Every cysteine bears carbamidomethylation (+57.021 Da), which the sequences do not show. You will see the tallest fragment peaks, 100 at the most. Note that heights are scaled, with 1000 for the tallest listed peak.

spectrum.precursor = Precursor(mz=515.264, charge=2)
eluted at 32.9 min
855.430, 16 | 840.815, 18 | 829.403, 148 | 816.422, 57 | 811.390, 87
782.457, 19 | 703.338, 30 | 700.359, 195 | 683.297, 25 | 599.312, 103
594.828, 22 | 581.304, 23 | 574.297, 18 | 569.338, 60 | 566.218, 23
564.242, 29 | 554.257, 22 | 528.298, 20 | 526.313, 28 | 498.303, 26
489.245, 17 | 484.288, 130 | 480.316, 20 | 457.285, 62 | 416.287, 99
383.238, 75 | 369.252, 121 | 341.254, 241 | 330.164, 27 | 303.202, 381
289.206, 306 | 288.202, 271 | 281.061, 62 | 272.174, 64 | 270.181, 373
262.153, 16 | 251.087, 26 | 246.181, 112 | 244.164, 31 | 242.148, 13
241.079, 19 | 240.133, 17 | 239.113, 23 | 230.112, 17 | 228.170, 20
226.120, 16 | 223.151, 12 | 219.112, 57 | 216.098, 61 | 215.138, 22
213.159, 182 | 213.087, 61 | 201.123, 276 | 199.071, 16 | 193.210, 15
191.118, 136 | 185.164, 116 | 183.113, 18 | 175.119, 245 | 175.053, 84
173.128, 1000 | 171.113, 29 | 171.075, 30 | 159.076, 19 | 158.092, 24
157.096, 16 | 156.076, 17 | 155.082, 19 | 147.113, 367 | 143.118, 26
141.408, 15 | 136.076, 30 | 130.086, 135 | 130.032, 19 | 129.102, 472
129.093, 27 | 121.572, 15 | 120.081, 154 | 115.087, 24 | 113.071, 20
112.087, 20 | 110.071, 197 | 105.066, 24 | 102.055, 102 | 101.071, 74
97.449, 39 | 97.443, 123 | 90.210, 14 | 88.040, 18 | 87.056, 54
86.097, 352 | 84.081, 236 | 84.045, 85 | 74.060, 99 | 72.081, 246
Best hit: SLETN[Deamidated]THVK, confident, 99%
PTMs: deamidation on N5 | Formula: C43H72N12O17 | Calculated monoisotopic mass: 1028.5138 Da | Share of listed intensity explained: 50% | Cleavages seen: 7 of 8 | Protein match: Tropomodulin-2 (Tmod2, Q9JKK7) | Taxon: Mus musculus | Residues the ladder does not order: S1-L2
Fragment ions: imm. V (72.081) | imm. T (74.060) | imm. E-H2O (84.045) | imm. K-NH3 (84.081) | imm. L/I (86.097) | imm. E (102.055) | imm. H (110.071) | y1-H2O (129.102) | y1-NH3 (130.086) | y1 (147.113) | a2 (173.128) | b2-H2O (183.113) | b2 (201.123) | y2-H2O (228.170) | y2 (246.181) | b3 (330.164) | y3 (383.238) | y4 (484.288) | y5-H2O (581.304) | y5 (599.312) | y6 (700.359) | y7-H2O (811.390) | y7 (829.403)

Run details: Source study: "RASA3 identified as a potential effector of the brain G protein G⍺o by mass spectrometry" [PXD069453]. Species of origin: Mus musculus. Sample conditions: material: whole brain lysate immunoprecipitate; treatment: anti-Gαo IP, GDP; dose: 100 µM nucleotide; extract: gel plug in-gel tryptic digest. Protease used: trypsin. Fragmentation was carried out by HCD, with Q Exactive Plus as the instrument.